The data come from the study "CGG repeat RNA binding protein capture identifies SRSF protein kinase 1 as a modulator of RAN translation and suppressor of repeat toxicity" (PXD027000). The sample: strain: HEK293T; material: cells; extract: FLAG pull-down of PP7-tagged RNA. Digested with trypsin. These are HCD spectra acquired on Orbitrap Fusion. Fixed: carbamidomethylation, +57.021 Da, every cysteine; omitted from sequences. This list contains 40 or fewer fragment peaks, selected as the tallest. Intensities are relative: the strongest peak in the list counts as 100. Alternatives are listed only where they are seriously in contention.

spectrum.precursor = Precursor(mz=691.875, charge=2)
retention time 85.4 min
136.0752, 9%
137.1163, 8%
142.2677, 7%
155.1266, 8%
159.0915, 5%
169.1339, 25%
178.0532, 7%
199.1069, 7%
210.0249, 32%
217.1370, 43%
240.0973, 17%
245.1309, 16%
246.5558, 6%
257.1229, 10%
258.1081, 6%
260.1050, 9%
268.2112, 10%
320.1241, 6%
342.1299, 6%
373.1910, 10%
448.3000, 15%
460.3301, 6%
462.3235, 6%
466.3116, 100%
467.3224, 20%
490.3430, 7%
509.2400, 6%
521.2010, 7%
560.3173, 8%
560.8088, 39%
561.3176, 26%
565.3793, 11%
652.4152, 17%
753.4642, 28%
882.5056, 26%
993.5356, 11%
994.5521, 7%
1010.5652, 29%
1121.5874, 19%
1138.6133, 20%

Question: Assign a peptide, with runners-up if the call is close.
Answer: IMQQETSVPTLK(+8.01) (confidence 99%)

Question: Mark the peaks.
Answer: 137.1163 (y1-H2O); 155.1266 (y1); 199.1069 (int. PT); 217.1370 (a2); 240.0973 (int. QE-H2O); 245.1309 (b2); 257.1229 (int. QQ); 258.1081 (int. QE); 260.1050 (int. MQ); 268.2112 (y2); 373.1910 (b3); 448.3000 (y4-H2O); 466.3116 (y4); 560.8088 (y10-H2O(2+)); 565.3793 (y5); 652.4152 (y6); 753.4642 (y7); 882.5056 (y8); 993.5356 (y9-NH3); 1010.5652 (y9); 1121.5874 (y10-NH3); 1138.6133 (y10)

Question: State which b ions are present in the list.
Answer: b2 and b3.

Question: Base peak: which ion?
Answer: You are looking at y4 at m/z 466.3116, which corresponds to the last 4 residues (PTLK), charge 1+.

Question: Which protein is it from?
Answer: FMR1-interacting protein NUFIP2 (NUFIP2, Q7Z417), residues 244 to 255.

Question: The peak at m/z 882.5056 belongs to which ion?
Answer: Identity of m/z 882.5056: y8 - the last 8 residues (ETSVPTLK), charge 1+.